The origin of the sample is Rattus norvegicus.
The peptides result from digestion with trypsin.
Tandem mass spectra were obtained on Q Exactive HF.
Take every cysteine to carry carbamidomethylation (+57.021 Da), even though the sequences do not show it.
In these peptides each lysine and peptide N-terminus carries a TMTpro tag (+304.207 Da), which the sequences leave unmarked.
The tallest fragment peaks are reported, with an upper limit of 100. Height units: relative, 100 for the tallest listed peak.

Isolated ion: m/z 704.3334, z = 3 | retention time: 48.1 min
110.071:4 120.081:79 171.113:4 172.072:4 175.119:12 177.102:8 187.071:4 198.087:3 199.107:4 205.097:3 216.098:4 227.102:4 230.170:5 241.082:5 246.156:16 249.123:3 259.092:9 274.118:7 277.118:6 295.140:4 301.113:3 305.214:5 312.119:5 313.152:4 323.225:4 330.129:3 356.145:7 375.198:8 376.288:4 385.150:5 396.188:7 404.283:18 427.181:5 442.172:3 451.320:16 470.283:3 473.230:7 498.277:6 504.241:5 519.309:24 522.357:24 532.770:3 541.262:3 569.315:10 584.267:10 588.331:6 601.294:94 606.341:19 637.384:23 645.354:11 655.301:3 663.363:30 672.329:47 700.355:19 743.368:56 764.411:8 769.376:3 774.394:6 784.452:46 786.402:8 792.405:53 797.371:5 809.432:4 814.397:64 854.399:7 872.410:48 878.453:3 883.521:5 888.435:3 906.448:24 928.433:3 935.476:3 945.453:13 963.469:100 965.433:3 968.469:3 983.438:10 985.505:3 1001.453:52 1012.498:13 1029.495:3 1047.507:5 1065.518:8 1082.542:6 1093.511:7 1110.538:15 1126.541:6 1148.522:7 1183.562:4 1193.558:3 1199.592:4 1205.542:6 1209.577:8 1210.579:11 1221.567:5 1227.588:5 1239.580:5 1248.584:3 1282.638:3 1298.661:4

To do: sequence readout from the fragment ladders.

Precursor record: m/z 704.3334 | charge 3+ | neutral mass 2109.978 Da.

y series, C-terminal residue first, counted from water plus a proton (19.018):
y1 175.119: +156.101 = R
y2 246.156: +71.037 = A
y3 375.198: +129.042 = E
y4 504.241: +129.043 = E
y5 601.294: +97.053 = P
y6 672.329: +71.035 = A
y7 743.368: +71.039 = A
y8 872.410: +129.042 = E
y9 1001.453: +129.043 = E
y10 1148.522: +147.069 = F
y11 1205.542: +57.020 = G
Remainder from the last y ion to MH+: 905.44 = a gap that this step does not resolve

The b ions, taken from the N-terminus, build up from a proton (1.007):
b1 404.283: +403.276 = V with the terminal +304.21
b2 519.309: +115.026 = D
b3 606.341: +87.032 = S
b4 663.363: +57.022 = G
b5 792.405: +129.042 = E
b6 906.448: +114.043 = N
b7 963.469: +57.021 = G
b8 1110.538: +147.069 = F
b9 1239.580: +129.042 = E

VDSGENGFEEAAPEEAR is the matched peptide, and its calculated mass is 2109.978 Da.

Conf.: 99%
Matched peaks:
  120.081 imm(F)
  172.072 int. NG
  175.119 y(1)
  177.102 int. GF-CO
  187.071 int. GE
  199.107 int. PE-CO
  205.097 int. GF
  227.102 int. PE
  241.082 int. EE-H2O
  246.156 y(2)
  249.123 int. FE-CO
  259.092 int. EE
  277.118 int. FE
  301.113 int. GEN
  305.214 whole tag
  312.119 int. EEA-H2O
  330.129 int. EEA
  356.145 int. PEE
  375.198 y(3)
  376.288 a(1)
  404.283 b(1)
  427.181 int. APEE
  504.241 y(4)
  519.309 b(2)
  584.267 y(5)-NH3
  588.331 b(3)-H2O
  601.294 y(5)
  606.341 b(3)
  645.354 b(4)-H2O
  655.301 y(6)-NH3
  663.363 b(4)
  672.329 y(6)
  743.368 y(7)
  764.411 a(5)
  774.394 b(5)-H2O
  792.405 b(5)
  854.399 y(8)-H2O
  872.410 y(8)
  878.453 a(6)
  888.435 b(6)-H2O
  906.448 b(6)
  935.476 a(7)
  945.453 b(7)-H2O
  963.469 b(7)
  983.438 y(9)-H2O
  1001.453 y(9)
  1082.542 a(8)
  1093.511 b(8)-NH3
  1110.538 b(8)
  1148.522 y(10)
  1205.542 y(11)
  1221.567 b(9)-H2O
  1239.580 b(9)